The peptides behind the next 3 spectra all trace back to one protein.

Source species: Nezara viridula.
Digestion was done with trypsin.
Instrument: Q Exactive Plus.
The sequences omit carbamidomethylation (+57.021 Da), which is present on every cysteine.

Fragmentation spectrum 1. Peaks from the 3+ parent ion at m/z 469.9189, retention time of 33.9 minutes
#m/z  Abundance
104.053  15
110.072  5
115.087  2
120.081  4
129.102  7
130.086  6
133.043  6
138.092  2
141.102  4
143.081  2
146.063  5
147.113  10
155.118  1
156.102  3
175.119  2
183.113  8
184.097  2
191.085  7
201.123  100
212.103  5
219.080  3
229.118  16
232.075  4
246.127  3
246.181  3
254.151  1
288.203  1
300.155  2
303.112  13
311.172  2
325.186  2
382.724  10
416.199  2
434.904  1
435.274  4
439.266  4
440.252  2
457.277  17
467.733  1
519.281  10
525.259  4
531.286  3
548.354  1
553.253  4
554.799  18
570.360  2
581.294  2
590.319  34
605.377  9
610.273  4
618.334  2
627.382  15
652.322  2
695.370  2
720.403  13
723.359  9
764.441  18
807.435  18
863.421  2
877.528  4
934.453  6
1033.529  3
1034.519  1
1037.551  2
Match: DLAACIHGLPNVK
Probability: 99%
Ion assignments:
201.12  a2
590.32  y11++
554.80  y10++
764.44  y7
457.28  y4
229.12  b2
627.38  y6
303.11  int AAC
382.72  y7++
519.28  y9++
147.11  y1
129.10  y1-H2O
133.04  imm C(cam)
130.09  y1-NH3
212.10  int PN
110.07  imm H
877.53  y8
439.27  y8++
232.08  int AC
246.18  y2
311.17  int PNV
325.19  int LPN
570.36  y5
115.09  int AA-CO
300.16  b3
1037.55  y9
143.08  int AA
440.25  y4-NH3
416.20  int LAAC
Probable co-eluting peptide: MSDGLFLR, 2+, precursor 469.74. Ions: y1 175.12, b2 219.08, y2 288.20, y3 435.27, y4 548.35, y5 605.38, y6 720.40, y7 807.44

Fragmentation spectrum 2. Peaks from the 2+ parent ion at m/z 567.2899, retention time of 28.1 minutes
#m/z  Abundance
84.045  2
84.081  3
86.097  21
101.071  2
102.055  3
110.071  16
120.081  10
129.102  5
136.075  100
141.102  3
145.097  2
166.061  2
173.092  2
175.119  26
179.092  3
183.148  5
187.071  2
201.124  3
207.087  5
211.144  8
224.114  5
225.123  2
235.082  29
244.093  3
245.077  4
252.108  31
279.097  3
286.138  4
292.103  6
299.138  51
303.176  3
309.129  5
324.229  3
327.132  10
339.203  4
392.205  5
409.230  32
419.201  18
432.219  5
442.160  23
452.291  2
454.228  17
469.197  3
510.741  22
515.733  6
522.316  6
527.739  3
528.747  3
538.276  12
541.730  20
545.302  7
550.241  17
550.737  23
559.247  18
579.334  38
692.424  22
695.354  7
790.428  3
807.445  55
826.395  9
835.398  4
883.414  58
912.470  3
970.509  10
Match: YYDLGLPHR
Probability: 99%
Ion assignments:
136.08  imm Y
807.45  y7
299.14  a2
579.33  y5
409.23  y3
175.12  y1
442.16  b3
692.42  y6
86.10  imm L/I
110.07  imm H
327.13  b2
970.51  y8
211.14  int LP
522.32  y4
183.15  int LP-CO
392.21  y3-NH3
286.14  int DLG
279.10  int YD
Probable co-eluting peptide: NHGMEFMIR, 2+, precursor 567.76. Ions: b2 252.11, b3 309.13, y5 695.35, y6 826.40, y7 883.41

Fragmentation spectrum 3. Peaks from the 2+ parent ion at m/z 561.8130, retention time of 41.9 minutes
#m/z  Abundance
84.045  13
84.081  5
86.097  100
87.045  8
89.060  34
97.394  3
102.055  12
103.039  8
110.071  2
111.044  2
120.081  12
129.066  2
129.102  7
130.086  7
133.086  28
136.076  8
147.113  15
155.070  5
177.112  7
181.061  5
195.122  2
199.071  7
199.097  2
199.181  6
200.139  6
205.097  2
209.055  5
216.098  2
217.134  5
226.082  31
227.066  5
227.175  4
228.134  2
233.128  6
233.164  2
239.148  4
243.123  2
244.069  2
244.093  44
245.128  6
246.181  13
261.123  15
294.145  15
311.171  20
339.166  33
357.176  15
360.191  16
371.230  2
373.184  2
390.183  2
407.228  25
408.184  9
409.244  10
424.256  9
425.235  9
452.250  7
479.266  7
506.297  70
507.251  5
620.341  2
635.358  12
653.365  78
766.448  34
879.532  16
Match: ENLIFPYVK
Probability: 99%
Ion assignments:
86.10  imm L/I
653.37  y5
506.30  y4
244.09  b2
766.45  y6
339.17  b3-H2O
226.08  b2-H2O
360.19  int PYV
879.53  y7
357.18  b3
261.12  int PY
147.11  y1
84.05  imm E-H2O
246.18  y2
102.06  a1
120.08  imm F
409.24  y3
136.08  imm Y
452.25  b4-H2O
130.09  y1-NH3
129.10  y1-H2O
233.13  int PY-CO
199.18  int LI-CO
200.14  int NL-CO
245.13  int FP
84.08  imm K-NH3
227.07  b2-NH3
217.13  int FP-CO
227.18  int LI
216.10  a2
228.13  int NL

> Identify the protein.
Isocitrate dehydrogenase [NADP] (NEZAVI_LOCUS11543, A0A9P0HHV4).

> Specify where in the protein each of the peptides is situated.
ENLIFPYVK (62-70), YYDLGLPHR (75-83), DLAACIHGLPNVK (407-419).

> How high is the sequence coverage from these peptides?
Of 445 residues, they cover 31 (7%).